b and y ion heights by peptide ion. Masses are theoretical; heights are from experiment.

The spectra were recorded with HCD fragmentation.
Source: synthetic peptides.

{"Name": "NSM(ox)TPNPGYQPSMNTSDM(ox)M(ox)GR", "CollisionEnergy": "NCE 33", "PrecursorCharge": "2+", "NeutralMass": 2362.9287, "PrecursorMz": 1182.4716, "peaks": [[175.119,26,"y1"],[202.082,19,"b2"],[232.140,26,"y2"],[349.118,48,"b3"],[450.165,58,"b4"],[526.211,25,"y4"],[728.270,30,"y6"],[1258.486,100,"y11"]]}

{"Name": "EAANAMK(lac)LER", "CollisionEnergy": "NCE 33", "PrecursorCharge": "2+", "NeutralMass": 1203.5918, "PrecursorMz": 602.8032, "peaks": [[175.119,55,"y1"],[201.087,39,"b2"],[272.124,10,"b3"],[304.162,30,"y2"],[374.705,6,"y5 2+"],[386.167,4,"b4"],[417.246,53,"y3"],[457.204,4,"b5"],[467.245,3,"y7 2+"],[617.362,96,"y4"],[748.402,100,"y5"],[819.439,89,"y6"],[933.482,71,"y7"],[1004.519,59,"y8"],[1075.556,6,"y9"]]}

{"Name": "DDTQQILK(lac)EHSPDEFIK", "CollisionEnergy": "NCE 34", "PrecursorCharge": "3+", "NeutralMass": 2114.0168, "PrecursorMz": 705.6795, "peaks": [[147.113,94,"y1"],[204.136,17,"y3 2+"],[231.061,76,"b2"],[260.197,46,"y2"],[326.171,6,"y5 2+"],[332.109,22,"b3"],[407.265,24,"y3"],[460.167,5,"b4"],[486.743,6,"y8 2+"],[536.308,32,"y4"],[588.226,13,"b5"],[651.322,57,"y10 2+"],[651.335,57,"y5"],[707.864,100,"y11 2+"],[748.388,62,"y6"],[764.406,64,"y12 2+"],[828.436,18,"y13 2+"],[835.420,62,"y7"],[892.465,15,"y14 2+"],[972.479,43,"y8"],[1101.521,48,"y9"],[1301.637,31,"y10"],[1414.721,17,"y11"]]}

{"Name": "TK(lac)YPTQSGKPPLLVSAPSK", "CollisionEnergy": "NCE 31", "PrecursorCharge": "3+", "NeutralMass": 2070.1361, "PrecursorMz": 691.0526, "peaks": [[147.113,34,"y1"],[234.145,10,"y2"],[302.171,100,"b2"],[331.198,36,"y3"],[396.200,6,"b6 2+"],[402.235,17,"y4"],[456.282,10,"y9 2+"],[465.234,38,"b3"],[489.267,9,"y5"],[504.808,20,"y10 2+"],[562.287,10,"b4"],[588.335,12,"y6"],[640.882,3,"y13 2+"],[704.912,5,"y14 2+"],[742.411,6,"b13 2+"],[755.435,10,"y15 2+"],[803.962,57,"y16 2+"],[814.503,2,"y8"],[885.493,35,"y17 2+"],[911.556,2,"y9"],[935.447,6,"b8"],[985.552,3,"y18 2+"],[1008.609,47,"y10"],[1280.757,4,"y13"]]}

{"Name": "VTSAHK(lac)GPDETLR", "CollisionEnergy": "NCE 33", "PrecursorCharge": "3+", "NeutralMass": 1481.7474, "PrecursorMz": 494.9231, "peaks": [[175.119,13,"y1"],[201.123,13,"b2"],[288.155,1,"b3"],[288.203,3,"y2"],[359.193,1,"b4"],[365.690,3,"y6 2+"],[377.198,2,"b7 2+"],[389.251,9,"y3"],[494.259,2,"y8 2+"],[496.251,11,"b5"],[518.293,20,"y4"],[562.788,45,"y9 2+"],[598.307,12,"y10 2+"],[633.320,10,"y5"],[641.823,25,"y11 2+"],[692.347,41,"y12 2+"],[696.367,1,"b6"],[730.373,22,"y6"],[753.389,2,"b7"],[787.394,100,"y7"],[987.511,57,"y8"],[1124.569,7,"y9"],[1195.607,2,"y10"]]}

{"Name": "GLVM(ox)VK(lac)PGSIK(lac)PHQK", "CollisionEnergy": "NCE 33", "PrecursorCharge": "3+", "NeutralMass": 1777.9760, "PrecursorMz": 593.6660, "peaks": [[147.113,6,"y1"],[171.113,22,"b2"],[255.145,7,"y4 2+"],[270.181,17,"b3"],[275.171,10,"y2"],[355.203,8,"y5 2+"],[411.745,2,"y6 2+"],[412.230,15,"y3"],[417.217,9,"b4"],[455.261,2,"y7 2+"],[483.772,3,"y8 2+"],[509.283,71,"y4"],[516.285,8,"b5"],[532.298,38,"y9 2+"],[632.356,25,"y10 2+"],[681.891,2,"y11 2+"],[709.399,15,"y5"],[716.401,6,"b6"],[755.408,6,"y12 2+"],[813.454,1,"b7"],[822.483,8,"y6"],[870.475,2,"b8"],[909.515,10,"y7"],[966.537,14,"y8"],[1063.589,100,"y9"],[1263.706,6,"y10"],[1362.774,2,"y11"]]}